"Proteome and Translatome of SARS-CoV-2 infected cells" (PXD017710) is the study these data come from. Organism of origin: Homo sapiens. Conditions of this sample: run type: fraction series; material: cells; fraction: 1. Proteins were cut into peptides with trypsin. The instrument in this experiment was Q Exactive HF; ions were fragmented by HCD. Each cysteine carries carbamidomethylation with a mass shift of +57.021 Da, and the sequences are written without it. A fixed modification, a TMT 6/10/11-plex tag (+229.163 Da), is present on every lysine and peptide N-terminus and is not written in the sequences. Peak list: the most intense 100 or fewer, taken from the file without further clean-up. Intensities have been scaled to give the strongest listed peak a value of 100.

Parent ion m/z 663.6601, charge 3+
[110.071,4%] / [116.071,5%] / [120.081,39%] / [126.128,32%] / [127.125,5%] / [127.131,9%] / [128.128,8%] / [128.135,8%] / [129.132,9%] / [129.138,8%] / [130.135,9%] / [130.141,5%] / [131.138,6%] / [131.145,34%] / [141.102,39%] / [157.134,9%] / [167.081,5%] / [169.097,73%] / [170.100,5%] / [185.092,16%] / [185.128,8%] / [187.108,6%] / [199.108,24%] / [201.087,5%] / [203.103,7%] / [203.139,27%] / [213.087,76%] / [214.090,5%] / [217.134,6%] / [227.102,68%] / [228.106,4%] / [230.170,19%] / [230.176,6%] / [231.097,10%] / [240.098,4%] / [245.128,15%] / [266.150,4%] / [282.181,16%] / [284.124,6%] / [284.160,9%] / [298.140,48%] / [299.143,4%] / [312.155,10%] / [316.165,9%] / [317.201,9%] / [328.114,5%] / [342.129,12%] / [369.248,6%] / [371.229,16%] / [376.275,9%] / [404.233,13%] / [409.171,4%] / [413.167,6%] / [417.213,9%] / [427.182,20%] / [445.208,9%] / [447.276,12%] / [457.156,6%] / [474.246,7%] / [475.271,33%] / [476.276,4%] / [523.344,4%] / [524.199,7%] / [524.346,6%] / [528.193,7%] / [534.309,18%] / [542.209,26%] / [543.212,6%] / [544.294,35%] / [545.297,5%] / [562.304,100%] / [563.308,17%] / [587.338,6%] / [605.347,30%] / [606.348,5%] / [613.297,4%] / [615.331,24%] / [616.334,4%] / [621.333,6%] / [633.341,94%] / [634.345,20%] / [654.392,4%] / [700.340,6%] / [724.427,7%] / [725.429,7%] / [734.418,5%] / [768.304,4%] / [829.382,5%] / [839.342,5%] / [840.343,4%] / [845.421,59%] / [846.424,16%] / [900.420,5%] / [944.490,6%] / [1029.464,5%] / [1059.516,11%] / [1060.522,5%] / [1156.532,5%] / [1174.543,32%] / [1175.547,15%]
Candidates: {"SSASAPDVDDPEAFPALA": "99%"}
Formula: C84[13C]4H134N19[15N]O32; Precursor error: +0.4 ppm; Share of listed intensity explained: 65%; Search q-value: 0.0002; Protein match: SERPINE1 mRNA-binding protein 1 (SERBP1, Q8NC51); Location: 391-408; Order not shown by the fragments: P6-D7, P11-F14, P15-A16, L17-A18
Peak annotations: 203.139 (y2), 371.229 (y4), 317.201 (b1), 404.233 (b2), 475.271 (b3), 562.304 (b4), 633.341 (b5), 845.421 (b7), 944.490 (b8), 1059.516 (b9), 1174.543 (b10), 185.128 (y2-H2O), 544.294 (b4-H2O), 615.331 (b5-H2O), 1156.532 (b10-H2O), 447.276 (a3), 534.309 (a4), 605.347 (a5), 282.181 (int(PAL)), 284.124 (int(APD)), 298.140 (int(PEA)), 312.155 (int(PDV)), 316.165 (int(AFP)), 328.114 (int(DDP)), 342.129 (int(DPE)), 413.167 (int(DPEA)), 427.182 (int(PDVD)), 445.208 (int(PEAF)), 457.156 (int(DDPE)), 542.209 (int(PDVDD)), 613.297 (int(PEAFPA)), 120.081 (F immonium), 230.170 (tag ion), 126.128 (reporter ion), 127.125 (reporter ion), 127.131 (reporter ion), 128.128 (reporter ion), 128.135 (reporter ion), 129.132 (reporter ion), 129.138 (reporter ion), 130.135 (reporter ion), 130.141 (reporter ion), 131.138 (reporter ion), 131.145 (reporter ion), 299.143 (int(PEA) 13C), 476.276 (b3 13C), 543.212 (int(PDVDD) 13C), 545.297 (b4-H2O 13C), 563.308 (b4 13C), 606.348 (a5 13C), 616.334 (b5-H2O 13C), 634.345 (b5 13C), 846.424 (b7 13C), 1060.522 (b9 13C), 1175.547 (b10 13C)